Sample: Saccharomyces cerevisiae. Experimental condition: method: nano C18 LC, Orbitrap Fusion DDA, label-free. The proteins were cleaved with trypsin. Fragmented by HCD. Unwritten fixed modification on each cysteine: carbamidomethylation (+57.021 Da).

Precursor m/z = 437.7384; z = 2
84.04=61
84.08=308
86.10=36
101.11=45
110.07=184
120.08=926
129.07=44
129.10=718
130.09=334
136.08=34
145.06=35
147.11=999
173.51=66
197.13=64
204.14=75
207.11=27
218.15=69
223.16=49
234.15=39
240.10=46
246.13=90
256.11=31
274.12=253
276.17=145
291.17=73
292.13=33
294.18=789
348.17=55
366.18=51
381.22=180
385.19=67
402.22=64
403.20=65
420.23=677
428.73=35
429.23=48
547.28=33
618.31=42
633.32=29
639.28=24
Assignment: QLNDKEK - strong
Chemical formula: C36H63N11O14 | Calculated monoisotopic mass: 873.4556 Da | Matched intensity: 38% | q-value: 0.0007 | Measured neutral mass: 873.462 Da | Stretches of unproven order: Q1-L2, N3-E6
Marked peaks:
| m/z | ion |
|---|---|
| 147.11 | y1 +K |
| 633.32 | y5 |
| 129.10 | y1-18 |
| 130.09 | y1-17 |
| 428.73 | p-18^2 |
| 429.23 | p-17^2 |
| 84.04 | Imm-E-18 |
| 84.08 | Imm-K-17 |
| 86.10 | Imm-L/I |
| 101.11 | Imm-K |